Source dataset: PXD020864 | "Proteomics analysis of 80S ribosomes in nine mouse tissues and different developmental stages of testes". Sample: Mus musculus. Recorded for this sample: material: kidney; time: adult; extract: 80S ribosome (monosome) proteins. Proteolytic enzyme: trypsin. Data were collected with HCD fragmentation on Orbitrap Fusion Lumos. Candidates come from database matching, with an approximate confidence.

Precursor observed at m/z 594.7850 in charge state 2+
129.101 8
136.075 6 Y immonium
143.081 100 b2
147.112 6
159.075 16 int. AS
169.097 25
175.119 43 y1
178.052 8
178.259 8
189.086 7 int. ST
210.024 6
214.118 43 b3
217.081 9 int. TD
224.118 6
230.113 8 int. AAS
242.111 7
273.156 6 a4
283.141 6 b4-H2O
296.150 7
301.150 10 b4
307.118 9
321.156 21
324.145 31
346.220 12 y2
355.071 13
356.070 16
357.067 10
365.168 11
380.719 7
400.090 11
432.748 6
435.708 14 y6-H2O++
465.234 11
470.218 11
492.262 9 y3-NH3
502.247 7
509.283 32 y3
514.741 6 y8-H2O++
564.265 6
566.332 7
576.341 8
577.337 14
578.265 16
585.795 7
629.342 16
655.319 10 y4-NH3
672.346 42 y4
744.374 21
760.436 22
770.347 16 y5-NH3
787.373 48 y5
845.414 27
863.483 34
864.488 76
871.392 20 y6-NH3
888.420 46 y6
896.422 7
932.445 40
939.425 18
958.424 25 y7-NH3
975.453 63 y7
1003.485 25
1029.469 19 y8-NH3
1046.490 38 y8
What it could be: {"AAASTDYYK[Carbamyl]R": "highly likely, 90%"}
Modifications: carbamylation on K9
Formula: C51H77N15O18
Share of listed intensity explained: 53%
From protein: Pyruvate dehydrogenase E1 component subunit alpha, somatic form, mitochondrial (Pdha1, P35486)
Taxon: Mus musculus
Observed mass: 1187.555 Da
Order taken from the database: none